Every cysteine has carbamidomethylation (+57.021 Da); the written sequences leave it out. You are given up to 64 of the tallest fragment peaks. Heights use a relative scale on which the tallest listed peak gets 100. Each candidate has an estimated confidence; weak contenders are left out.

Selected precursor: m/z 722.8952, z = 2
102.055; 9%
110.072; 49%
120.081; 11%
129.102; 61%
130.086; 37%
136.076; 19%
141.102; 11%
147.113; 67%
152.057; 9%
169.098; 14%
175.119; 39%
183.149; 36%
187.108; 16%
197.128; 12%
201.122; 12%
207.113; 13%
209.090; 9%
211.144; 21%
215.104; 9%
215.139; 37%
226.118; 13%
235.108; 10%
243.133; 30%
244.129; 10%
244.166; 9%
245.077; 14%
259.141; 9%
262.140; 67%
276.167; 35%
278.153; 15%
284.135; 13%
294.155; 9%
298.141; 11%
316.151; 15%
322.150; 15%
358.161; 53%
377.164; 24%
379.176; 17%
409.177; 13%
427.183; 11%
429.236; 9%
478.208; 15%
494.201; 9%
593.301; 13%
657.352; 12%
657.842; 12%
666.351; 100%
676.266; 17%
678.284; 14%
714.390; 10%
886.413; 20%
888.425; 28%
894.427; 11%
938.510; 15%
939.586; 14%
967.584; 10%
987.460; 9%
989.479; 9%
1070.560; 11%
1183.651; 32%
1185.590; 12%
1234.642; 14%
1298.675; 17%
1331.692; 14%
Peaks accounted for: 147.113: y1 +K; 262.140: y2 +D; 377.164: y3 +D; 478.208: y4 +T; 894.427: y8; 1234.642: y11 +ALR; 1331.692: y12 +P; 666.351: y12++; 211.144: b2 +IP; 967.584: b9; 1183.651: b11 +TD; 1298.675: b12 +D; 129.102: y1-H2O; 130.086: y1-NH3; 244.129: y2-H2O; 657.352: y12-H2O++; 657.842: y12-NH3++; 183.149: a2; 714.390: parent-NH3++; 141.102: int. PA-CO; 169.098: int. PA; 201.122: int. VT; 298.141: int. VTD-H2O; 316.151: int. VTD; 136.076: imm(Y)
Candidates:
* IPALRPYGVTDDK	99%
PTMs: none; Theoretical neutral mass: 1443.7722 Da; Share of listed intensity explained: 50%; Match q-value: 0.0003; From protein: NADH dehydrogenase [ubiquinone] 1 alpha subcomplex subunit 4 (CELE_Y11D7A.10, Q9U2R7); Residues: 52-64

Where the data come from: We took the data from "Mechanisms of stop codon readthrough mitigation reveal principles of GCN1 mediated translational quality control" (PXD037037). Organisms in this study: Caenorhabditis elegans and Homo sapiens. Cleaved with trypsin. The instrument was Q Exactive HF, and the fragmentation method was HCD.